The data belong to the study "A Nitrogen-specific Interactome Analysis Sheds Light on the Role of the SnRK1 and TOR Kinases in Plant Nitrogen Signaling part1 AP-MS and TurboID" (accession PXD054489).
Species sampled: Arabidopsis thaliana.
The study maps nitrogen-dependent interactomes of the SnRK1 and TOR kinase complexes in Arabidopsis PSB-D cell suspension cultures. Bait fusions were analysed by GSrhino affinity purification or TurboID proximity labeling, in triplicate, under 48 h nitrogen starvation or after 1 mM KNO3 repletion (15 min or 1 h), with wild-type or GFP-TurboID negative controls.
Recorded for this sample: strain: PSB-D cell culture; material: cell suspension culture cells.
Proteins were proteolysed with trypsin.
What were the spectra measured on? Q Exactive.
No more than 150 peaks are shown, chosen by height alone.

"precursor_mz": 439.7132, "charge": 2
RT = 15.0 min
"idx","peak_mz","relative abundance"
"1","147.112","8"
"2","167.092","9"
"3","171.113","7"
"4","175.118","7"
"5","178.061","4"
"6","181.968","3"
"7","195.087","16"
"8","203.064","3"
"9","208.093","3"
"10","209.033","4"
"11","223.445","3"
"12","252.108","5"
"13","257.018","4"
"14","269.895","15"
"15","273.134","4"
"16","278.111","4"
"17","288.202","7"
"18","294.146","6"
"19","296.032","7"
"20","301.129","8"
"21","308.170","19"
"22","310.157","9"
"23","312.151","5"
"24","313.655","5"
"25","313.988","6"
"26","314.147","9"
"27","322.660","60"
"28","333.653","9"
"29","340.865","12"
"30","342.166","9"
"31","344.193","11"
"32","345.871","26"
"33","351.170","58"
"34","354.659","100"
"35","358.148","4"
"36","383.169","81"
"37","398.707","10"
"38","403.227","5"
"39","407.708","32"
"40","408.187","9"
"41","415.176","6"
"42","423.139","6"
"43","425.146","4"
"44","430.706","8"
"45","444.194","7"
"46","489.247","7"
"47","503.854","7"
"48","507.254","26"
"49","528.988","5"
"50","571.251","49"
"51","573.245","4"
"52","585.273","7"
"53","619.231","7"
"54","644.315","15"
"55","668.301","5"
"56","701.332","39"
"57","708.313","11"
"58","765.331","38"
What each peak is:
147.112,y1 +K
294.146,y2 +M[+15.9949]
408.187,y3 +N
571.251,y4 +Y
708.313,y5 +H
354.659,y5²⁺
765.331,y6 +G
383.169,y6²⁺
171.113,b2 +IG
308.170,b3 +H
585.273,b5 +YN
344.193,y3-CH4SO
507.254,y4-CH4SO
644.315,y5-CH4SO
322.660,y5-CH4SO²⁺
701.332,y6-CH4SO
351.170,y6-CH4SO²⁺
358.148,b6-NH3²⁺
430.706,precursor-H2O²⁺
167.092,internal-GH-CO
195.087,internal-GH
273.134,internal-HY-CO
278.111,internal-YN
301.129,internal-HY
425.146,internal-YNM[+15.9949]
Possible identities:
#1 IGHYNM[+15.9949]K | confident, 99%
Modifications: oxidation on M6
Measured neutral mass: 877.412 Da
Residues whose order the peaks leave open: none